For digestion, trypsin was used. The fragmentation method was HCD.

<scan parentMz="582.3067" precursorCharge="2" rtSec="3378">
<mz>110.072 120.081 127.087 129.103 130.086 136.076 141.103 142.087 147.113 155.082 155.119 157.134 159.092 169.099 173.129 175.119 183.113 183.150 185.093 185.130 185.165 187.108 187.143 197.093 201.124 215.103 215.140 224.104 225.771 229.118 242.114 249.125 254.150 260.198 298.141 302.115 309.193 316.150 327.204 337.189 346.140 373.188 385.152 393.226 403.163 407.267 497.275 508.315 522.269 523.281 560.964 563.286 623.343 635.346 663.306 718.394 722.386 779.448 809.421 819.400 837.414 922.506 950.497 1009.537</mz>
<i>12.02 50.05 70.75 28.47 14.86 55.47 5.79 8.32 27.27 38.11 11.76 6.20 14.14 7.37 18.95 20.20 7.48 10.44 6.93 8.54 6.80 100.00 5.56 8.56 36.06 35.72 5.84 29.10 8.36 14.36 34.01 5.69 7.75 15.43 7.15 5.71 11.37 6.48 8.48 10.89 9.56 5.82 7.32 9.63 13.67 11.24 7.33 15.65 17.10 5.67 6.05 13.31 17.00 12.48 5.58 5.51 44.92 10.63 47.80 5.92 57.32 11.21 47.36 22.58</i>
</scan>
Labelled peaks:
147.11 → y1 +K
260.20 → y2 +L
407.27 → y3 +F
508.32 → y4 +T
623.34 → y5 +D
809.42 → y6 +W
922.51 → y7 +I
1009.54 → y8 +S
155.08 → b2 +GP
242.11 → b3 +S
129.10 → y1-H2O
130.09 → y1-NH3
224.10 → b3-H2O
337.19 → b4-H2O
127.09 → a2
385.15 → internal WDT-H2O
403.16 → internal WDT
120.08 → immonium F
159.09 → immonium W
Putative peptide: GPSIWDTFLK
P(correct): 0.65
Also possible: GPSIWDTFIK (prob. 0.35)
Likely interfering peptide: DVLDSLEFAR, charge 2, m/z 582.80; its peaks: y1 175.12, b2 215.10, y3 393.23, y4 522.27, y6 722.39, y7 837.41, y8 950.50